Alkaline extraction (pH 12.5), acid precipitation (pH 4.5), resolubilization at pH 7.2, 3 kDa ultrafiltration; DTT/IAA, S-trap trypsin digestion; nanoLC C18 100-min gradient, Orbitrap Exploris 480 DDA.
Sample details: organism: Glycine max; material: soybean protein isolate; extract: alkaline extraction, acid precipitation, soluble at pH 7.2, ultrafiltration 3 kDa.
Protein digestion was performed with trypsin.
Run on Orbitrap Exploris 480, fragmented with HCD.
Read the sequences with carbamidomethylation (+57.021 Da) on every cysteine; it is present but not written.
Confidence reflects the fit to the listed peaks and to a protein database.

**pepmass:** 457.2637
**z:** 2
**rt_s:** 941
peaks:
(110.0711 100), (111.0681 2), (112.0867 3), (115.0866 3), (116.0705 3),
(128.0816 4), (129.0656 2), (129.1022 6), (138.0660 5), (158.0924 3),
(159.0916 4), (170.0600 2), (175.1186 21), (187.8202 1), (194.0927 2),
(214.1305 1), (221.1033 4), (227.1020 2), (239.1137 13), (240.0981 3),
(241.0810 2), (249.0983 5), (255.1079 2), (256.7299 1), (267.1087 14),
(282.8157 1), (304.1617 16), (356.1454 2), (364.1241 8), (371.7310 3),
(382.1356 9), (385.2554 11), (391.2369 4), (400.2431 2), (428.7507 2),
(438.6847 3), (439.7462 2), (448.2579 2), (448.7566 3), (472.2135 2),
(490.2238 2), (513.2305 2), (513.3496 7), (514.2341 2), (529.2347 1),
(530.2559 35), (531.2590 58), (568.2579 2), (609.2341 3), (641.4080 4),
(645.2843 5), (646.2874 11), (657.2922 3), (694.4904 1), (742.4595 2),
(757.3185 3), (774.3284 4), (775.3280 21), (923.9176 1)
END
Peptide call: GGGTQKPIR, 0.90
Mods: none
Formula: C38H68N14O12
Mass error: -1.4 ppm
Share of listed intensity explained: 14%
Bond coverage: 7 of 8
Precursor neutral mass: 912.513 Da
Annotated peaks: y(1) +R 175.1186 | y(3) +PI 385.2554 | y(4) +K 513.3496 | y(5) +Q 641.4080 | y(6) +T 742.4595 | y(6)^2 371.7310 | y(7)^2 +G 400.2431 | y(8)^2 +G 428.7507 | y(1)-NH3 158.0924 | y(7)-H2O^2 391.2369 | b(4)-H2O 255.1079 | precursor-H2O^2 448.2579 | Imm-R-NH3 112.0867